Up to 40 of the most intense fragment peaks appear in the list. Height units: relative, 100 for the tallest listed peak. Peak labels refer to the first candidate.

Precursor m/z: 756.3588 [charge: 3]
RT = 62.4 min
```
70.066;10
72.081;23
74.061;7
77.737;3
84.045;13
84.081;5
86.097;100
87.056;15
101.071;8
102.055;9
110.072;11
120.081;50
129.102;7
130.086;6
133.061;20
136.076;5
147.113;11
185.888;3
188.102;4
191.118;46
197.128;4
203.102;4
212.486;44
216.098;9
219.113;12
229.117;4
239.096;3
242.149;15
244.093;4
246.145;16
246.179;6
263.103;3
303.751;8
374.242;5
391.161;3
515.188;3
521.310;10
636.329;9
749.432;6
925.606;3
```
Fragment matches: 147.113 y1, 74.061 y1^2, 246.179 y2, 374.242 y4, 521.310 y5, 636.329 y6, 749.432 y7, 219.113 b2, 129.102 y1-18, 130.086 y1-17, 191.118 a2, 188.102 int. NT-28, 216.098 int. NT, 229.117 int. ID, 244.093 int. NE, 263.103 int. FD, 391.161 int. DFGA, 515.188 int. DDFH, 72.081 immonium V, 84.045 immonium E-18, 84.081 immonium K-17, 86.097 immonium L/I, 87.056 immonium N, 102.055 immonium E, 110.072 immonium H, 120.081 immonium F
Proposed peptide: AFDDFHVVNENTEIDFGAVK
Confidence in the match: highly likely, 90%
Modifications: none | Formula: C102H147N25O34 | Bond coverage: 7 of 19 | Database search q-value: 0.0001 | Observed mass: 2266.055 Da | Order taken from the database: A1-F2, D3-E13, G17-A18

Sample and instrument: The material is from Fructobacillus tropaeoli. Conditions of this sample: strain: CRL 2034; material: cell-free extract; medium: MRSf; time: 24 h growth; extract: size-exclusion chromatography selenium peak fraction, trypsin digest. The digestion used trypsin. Instrument used: Q Exactive HF. Fragmentation used: HCD.